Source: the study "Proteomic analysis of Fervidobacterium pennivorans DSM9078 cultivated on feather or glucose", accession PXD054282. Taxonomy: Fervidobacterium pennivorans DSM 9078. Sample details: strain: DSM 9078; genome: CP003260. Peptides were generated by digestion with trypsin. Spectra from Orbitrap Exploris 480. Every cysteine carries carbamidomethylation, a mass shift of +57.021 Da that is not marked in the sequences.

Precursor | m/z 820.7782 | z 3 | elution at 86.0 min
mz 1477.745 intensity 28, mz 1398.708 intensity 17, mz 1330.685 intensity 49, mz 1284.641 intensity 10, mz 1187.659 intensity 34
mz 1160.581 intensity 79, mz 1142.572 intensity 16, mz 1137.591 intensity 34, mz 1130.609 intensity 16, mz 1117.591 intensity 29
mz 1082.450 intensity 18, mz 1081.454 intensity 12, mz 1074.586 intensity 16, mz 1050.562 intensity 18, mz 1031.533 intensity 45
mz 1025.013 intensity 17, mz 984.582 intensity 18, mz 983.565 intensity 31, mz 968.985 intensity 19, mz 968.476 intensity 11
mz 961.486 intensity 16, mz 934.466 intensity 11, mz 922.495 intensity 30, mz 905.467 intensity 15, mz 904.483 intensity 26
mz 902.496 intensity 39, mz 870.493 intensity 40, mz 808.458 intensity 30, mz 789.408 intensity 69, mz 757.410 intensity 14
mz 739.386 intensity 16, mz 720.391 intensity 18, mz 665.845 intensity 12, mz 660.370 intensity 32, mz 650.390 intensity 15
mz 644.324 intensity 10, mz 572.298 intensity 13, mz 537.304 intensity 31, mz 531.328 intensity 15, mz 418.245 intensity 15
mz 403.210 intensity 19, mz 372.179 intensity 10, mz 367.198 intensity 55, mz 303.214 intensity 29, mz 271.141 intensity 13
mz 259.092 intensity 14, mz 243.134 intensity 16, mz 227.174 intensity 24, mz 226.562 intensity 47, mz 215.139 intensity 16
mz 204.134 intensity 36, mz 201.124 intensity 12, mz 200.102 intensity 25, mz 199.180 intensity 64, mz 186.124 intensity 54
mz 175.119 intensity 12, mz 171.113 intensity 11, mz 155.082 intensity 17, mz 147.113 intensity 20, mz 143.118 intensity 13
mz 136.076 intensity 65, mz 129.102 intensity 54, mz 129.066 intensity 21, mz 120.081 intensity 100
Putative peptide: IIGKLESEIFGIEEIEEIDRK
Confidence: 0.99
Close rivals: none
PTMs: none
Theoretical neutral mass: 2459.3159 Da
Cleavages seen: 16 of 20
Organism: Fervidobacterium pennivorans
Measured neutral mass: 2459.313 Da
Order taken from the database: G3-K4, E6-E8
Identified fragments:
mz 1477.745 intensity 28 = y12, mz 1398.708 intensity 17 = unassigned, mz 1330.685 intensity 49 = y11, mz 1284.641 intensity 10 = unassigned, mz 1187.659 intensity 34 = b11
mz 1160.581 intensity 79 = y9, mz 1142.572 intensity 16 = y9-H2O, mz 1137.591 intensity 34 = unassigned, mz 1130.609 intensity 16 = unassigned, mz 1117.591 intensity 29 = y19++
mz 1082.450 intensity 18 = unassigned, mz 1081.454 intensity 12 = unassigned, mz 1074.586 intensity 16 = unassigned, mz 1050.562 intensity 18 = unassigned, mz 1031.533 intensity 45 = y8
mz 1025.013 intensity 17 = y17++, mz 984.582 intensity 18 = unassigned, mz 983.565 intensity 31 = b9, mz 968.985 intensity 19 = y16++ M+1, mz 968.476 intensity 11 = y16++
mz 961.486 intensity 16 = unassigned, mz 934.466 intensity 11 = unassigned, mz 922.495 intensity 30 = unassigned, mz 905.467 intensity 15 = unassigned, mz 904.483 intensity 26 = unassigned
mz 902.496 intensity 39 = y7, mz 870.493 intensity 40 = b8, mz 808.458 intensity 30 = unassigned, mz 789.408 intensity 69 = y6, mz 757.410 intensity 14 = unassigned
mz 739.386 intensity 16 = y12++, mz 720.391 intensity 18 = unassigned, mz 665.845 intensity 12 = y11++, mz 660.370 intensity 32 = y5, mz 650.390 intensity 15 = unassigned
mz 644.324 intensity 10 = unassigned, mz 572.298 intensity 13 = unassigned, mz 537.304 intensity 31 = unassigned, mz 531.328 intensity 15 = y4, mz 418.245 intensity 15 = y3
mz 403.210 intensity 19 = unassigned, mz 372.179 intensity 10 = int(IEE), mz 367.198 intensity 55 = unassigned, mz 303.214 intensity 29 = y2, mz 271.141 intensity 13 = unassigned
mz 259.092 intensity 14 = int(EE), mz 243.134 intensity 16 = int(LE), mz 227.174 intensity 24 = b2, mz 226.562 intensity 47 = unassigned, mz 215.139 intensity 16 = int(LE-CO)
mz 204.134 intensity 36 = unassigned, mz 201.124 intensity 12 = unassigned, mz 200.102 intensity 25 = unassigned, mz 199.180 intensity 64 = a2, mz 186.124 intensity 54 = int(GK)
mz 175.119 intensity 12 = unassigned, mz 171.113 intensity 11 = int(IG), mz 155.082 intensity 17 = unassigned, mz 147.113 intensity 20 = y1, mz 143.118 intensity 13 = int(IG-CO)
mz 136.076 intensity 65 = unassigned, mz 129.102 intensity 54 = y1-H2O, mz 129.066 intensity 21 = unassigned, mz 120.081 intensity 100 = F immonium
Likely co-fragmented peptide: GAAYTTVGNVMNFSQNGTLGIYGK (3+, m/z 821.74): b2 129.066, b3 200.102, y2 204.134, y3 367.198, y5 537.304, y6 650.390, y8 808.458, y9 922.495, b10 934.466, y10 1050.562, y11 1137.591, y13 1398.708